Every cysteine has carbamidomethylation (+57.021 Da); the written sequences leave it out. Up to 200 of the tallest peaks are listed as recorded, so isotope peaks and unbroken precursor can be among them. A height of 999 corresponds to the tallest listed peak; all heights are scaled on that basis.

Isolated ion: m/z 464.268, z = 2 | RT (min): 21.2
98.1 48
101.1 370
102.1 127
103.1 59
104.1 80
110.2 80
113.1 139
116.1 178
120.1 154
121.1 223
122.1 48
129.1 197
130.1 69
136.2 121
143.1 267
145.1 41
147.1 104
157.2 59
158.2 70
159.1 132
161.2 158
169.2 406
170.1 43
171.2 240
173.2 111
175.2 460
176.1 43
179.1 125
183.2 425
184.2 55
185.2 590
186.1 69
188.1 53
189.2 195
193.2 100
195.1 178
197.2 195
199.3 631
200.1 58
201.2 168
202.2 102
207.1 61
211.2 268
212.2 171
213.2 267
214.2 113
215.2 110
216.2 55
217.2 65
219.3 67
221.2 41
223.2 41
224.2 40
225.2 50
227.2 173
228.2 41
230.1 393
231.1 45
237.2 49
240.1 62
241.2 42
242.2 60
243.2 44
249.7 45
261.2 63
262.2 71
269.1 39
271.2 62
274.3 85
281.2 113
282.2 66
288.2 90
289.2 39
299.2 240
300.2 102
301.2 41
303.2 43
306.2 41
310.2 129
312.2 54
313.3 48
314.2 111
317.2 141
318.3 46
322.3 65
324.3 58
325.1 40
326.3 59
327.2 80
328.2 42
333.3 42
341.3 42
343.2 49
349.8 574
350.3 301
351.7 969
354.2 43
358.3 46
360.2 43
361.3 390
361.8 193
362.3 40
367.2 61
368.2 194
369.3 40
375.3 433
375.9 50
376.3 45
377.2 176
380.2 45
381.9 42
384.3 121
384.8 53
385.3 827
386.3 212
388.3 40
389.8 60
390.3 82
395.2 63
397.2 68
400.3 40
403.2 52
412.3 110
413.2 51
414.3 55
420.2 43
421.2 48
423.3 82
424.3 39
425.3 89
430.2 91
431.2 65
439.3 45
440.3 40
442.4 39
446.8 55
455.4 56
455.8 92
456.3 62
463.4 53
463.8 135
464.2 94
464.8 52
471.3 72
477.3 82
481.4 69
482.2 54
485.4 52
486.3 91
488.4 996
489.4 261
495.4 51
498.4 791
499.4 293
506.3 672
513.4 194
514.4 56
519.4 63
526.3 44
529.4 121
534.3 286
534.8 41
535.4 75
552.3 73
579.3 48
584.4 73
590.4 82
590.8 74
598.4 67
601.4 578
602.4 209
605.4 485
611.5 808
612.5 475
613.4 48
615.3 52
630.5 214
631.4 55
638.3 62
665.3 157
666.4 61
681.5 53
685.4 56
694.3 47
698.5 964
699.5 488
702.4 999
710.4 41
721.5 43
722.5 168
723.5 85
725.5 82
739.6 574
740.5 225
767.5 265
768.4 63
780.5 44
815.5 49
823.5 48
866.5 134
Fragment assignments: y1 +R (175.2); y2 +V (274.3); y3 +T (375.3); y4 +L (488.4); y5 +L (601.4); y6 +P (698.5); y6 2+ (349.8); b2 +DN (230.1); b3 +P (327.2); b2-NH3 (213.2); b3-NH3 (310.2); a3 (299.2); y4 13C (489.4); y5 13C (602.4); y6 13C (699.5)
Interpretation: DNPLLTVR, secure, 99%
PTMs: none; Formula: C40H70N12O13; Protein's organism: Nitrosopumilus maritimus; Observed mass: 926.521 Da; Residues the ladder does not order: D1-N2

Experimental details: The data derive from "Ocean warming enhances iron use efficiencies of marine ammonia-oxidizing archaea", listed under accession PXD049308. The biological source of the sample is Nitrosopumilus maritimus SCM1. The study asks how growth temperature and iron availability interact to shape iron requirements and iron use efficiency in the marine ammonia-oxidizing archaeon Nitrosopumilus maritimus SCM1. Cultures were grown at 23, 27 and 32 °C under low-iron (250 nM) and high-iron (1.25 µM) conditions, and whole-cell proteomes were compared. Sample details: strain: SCM1; material: whole cells; medium: trace metal clean medium with 1 mM ammonia. Proteolysis was carried out with trypsin. MS used: Orbitrap Fusion. Low-resolution MS/MS; allow 0.5 m/z on fragment masses.